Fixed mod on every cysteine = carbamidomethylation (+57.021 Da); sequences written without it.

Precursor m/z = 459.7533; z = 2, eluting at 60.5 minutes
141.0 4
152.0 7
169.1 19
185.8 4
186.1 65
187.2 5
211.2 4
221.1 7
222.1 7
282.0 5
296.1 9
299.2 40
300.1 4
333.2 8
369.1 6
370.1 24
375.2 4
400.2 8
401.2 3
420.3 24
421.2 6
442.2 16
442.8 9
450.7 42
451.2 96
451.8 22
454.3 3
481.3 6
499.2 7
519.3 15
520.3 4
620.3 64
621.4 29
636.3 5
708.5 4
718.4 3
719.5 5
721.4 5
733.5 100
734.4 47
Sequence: GQLTVSWK
Reliability: 0.99
Other candidates: none
Formula: C42H67N11O12; Theoretical neutral mass: 917.4971 Da; Share of listed intensity explained: 72%; Protein match: Uncharacterized protein (AB1Y20_006577, A0AB34IY60); Measured neutral mass: 917.492 Da
Peaks accounted for:
y6	733.5
precursor-H2O²⁺	451.2
b2	186.1
y5	620.3
y6+i	734.4
b3	299.2
y5+i	621.4
y3	420.3
b2-NH3	169.1
y4	519.3
y2	333.2
b4	400.2
b5	499.2
b5-H2O	481.3
y3+i	421.2
y4+i	520.3

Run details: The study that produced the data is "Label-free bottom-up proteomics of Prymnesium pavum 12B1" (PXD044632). The sample was taken from Prymnesium parvum. Sample conditions: strain: 12B1; material: lyophilized cell pellet; extract: tryptic peptides (urea/SDS lysate). For digestion, trypsin was used. Fragmentation: CID; instrument: Orbitrap Fusion. Fragment tolerance: 0.5 m/z.